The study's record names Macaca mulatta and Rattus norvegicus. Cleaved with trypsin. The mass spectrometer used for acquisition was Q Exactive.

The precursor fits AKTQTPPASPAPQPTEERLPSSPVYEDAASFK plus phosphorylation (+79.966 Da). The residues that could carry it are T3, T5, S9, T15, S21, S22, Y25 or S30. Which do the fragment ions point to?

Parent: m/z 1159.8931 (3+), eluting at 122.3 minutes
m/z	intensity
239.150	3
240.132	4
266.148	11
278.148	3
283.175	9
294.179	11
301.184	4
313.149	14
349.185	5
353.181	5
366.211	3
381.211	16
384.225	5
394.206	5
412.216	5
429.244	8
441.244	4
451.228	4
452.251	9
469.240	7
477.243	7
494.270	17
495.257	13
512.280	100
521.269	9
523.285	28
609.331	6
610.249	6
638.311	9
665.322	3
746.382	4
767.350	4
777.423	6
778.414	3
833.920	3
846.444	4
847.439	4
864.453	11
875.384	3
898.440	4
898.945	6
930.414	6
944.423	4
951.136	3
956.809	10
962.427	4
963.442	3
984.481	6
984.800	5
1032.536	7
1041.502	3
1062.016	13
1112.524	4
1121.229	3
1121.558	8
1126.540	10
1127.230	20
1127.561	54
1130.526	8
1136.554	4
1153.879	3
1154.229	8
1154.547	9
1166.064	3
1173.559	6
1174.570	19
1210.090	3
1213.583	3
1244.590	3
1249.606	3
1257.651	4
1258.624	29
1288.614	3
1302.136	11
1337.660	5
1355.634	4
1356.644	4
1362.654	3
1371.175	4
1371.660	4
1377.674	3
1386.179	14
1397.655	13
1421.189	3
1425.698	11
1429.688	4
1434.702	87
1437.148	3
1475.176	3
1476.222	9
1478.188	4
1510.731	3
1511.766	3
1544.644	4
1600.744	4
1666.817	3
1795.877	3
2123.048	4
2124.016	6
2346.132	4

T5 is the site: AKTQT[Phospho]PPASPAPQPTEERLPSSPVYEDAASFK. The fragment evidence, b3 at 301.184 and b4 at 429.244, agrees with T5 but not with T3. Ion evidence (b5 at 610.249, y24^2 at 1302.136 and y26^2 at 1386.179) fits T5, not S9. The evidence from y21^2 at 1174.570, y26^2 at 1386.179 and y27^2 at 1434.702 fits T5 and not T15.

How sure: 0.99
Annotated peaks:
| m/z | ion |
|---|---|
| 294.179 | y2 +FK |
| 381.211 | y3 +S |
| 452.251 | y4 +A |
| 523.285 | y5 +A |
| 638.311 | y6 +D |
| 767.350 | y7 +E |
| 930.414 | y8 +Y |
| 1126.540 | y10 +PV |
| 1213.583 | y11 +S |
| 1397.655 | y13 +PS |
| 1510.731 | y14 +L |
| 1666.817 | y15 +R |
| 833.920 | y15^2 |
| 1795.877 | y16 +E |
| 898.440 | y16^2 |
| 2123.048 | y19 +PTE |
| 1062.016 | y19^2 |
| 1174.570 | y21^2 +PQ |
| 1210.090 | y22^2 +A |
| 1258.624 | y23^2 +P |
| 1302.136 | y24^2 +S |
| 1337.660 | y25^2 +A |
| 1386.179 | y26^2 +P |
| 1434.702 | y27^2 +P |
| 301.184 | b3 +AKT |
| 429.244 | b4 +Q |
| 610.249 | b5 +T[Phospho] |
| 962.427 | b9 |
| 1130.526 | b11 +PA |
| 1355.634 | b13 +PQ |
| 984.481 | b18^2 |
| 1478.188 | b27^2 |
| 1166.064 | y21-NH3^2 |
| 1249.606 | y23-H2O^2 |
| 1377.674 | y26-NH3^2 |
| 1425.698 | y27-H2O^2 |
| 1476.222 | y28-H3PO4^2 |
| 283.175 | b3-H2O |
| 412.216 | b4-NH3 |
| 512.280 | b5-H3PO4 |
| 609.331 | b6-H3PO4 |
| 777.423 | b8-H3PO4 |
| 864.453 | b9-H3PO4 |
| 944.423 | b9-H2O |
| 1032.536 | b11-H3PO4 |
| 1112.524 | b11-H2O |
| 1257.651 | b13-H3PO4 |
| 1127.561 | b22-H3PO4^2 |
| 1127.230 | parent-H3PO4^3 |
| 1153.879 | parent-H2O^3 |
| 1154.229 | parent-NH3^3 |
| 266.148 | internal-PPA |
| 353.181 | internal-PPAS |
| 394.206 | internal-PAPQ |
| 521.269 | internal-PPASPA |
| 898.945 | y16^2 13C |
| 1356.644 | b13 13C |